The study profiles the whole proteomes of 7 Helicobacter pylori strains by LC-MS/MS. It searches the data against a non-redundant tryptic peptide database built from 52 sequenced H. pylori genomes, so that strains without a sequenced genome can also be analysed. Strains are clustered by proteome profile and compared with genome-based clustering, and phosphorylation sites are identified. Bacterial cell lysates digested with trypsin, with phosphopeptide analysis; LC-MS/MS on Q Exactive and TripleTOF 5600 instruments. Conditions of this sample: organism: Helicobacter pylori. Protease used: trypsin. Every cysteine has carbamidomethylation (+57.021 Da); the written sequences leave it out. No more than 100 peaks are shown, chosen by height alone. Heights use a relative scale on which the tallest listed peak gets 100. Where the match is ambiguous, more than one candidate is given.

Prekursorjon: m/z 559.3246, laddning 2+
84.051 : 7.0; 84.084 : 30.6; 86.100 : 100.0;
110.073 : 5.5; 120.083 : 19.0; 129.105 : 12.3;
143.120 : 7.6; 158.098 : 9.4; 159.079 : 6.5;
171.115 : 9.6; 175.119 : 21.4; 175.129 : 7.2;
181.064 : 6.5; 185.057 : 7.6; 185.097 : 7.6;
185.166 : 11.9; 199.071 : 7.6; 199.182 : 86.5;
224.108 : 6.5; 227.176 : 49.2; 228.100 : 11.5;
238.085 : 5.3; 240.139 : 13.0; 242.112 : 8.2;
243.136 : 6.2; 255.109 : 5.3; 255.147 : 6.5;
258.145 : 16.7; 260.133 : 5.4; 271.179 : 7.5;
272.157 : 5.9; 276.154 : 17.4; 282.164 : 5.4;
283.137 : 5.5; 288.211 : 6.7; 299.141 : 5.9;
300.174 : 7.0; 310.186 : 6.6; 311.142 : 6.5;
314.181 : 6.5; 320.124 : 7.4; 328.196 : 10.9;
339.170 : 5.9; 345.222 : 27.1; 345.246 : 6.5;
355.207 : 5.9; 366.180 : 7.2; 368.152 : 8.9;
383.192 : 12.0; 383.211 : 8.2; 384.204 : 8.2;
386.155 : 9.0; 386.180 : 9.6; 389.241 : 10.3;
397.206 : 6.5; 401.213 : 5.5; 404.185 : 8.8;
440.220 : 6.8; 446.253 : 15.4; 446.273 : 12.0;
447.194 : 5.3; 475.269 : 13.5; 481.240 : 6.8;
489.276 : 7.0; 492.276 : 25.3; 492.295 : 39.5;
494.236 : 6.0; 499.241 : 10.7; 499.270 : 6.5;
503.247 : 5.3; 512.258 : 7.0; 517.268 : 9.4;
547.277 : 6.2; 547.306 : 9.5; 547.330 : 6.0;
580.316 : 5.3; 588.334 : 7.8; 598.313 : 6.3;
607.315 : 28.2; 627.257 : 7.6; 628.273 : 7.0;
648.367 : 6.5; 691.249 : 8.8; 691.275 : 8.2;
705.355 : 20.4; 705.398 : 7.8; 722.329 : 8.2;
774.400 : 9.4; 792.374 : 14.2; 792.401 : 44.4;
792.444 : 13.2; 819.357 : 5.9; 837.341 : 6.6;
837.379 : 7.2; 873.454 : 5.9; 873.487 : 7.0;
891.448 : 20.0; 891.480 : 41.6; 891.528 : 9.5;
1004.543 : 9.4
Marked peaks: 276.15 [y2], 389.24 [y3], 446.25 [y4], 547.31 [y5], 648.37 [y6], 792.40 [y8], 891.48 [y9], 1004.54 [y10], 227.18 [b2], 258.15 [y2-H2O], 774.40 [y8-H2O], 873.45 [y9-H2O], 199.18 [a2], 272.16 [internal TGL]
Proposed peptide: ILVSGTTGLEK
ID confidence: high, 99%
PTMs: none
Chemical formula: C49H88N12O17
Calculated mass: 1116.6390 Da
Precursor mass error: -3.9 ppm
Matched intensity: 26%
Cleavages seen: 8 of 10
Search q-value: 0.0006
Neutral mass: 1116.635 Da
Order taken from the database: S4-G5, E10-K11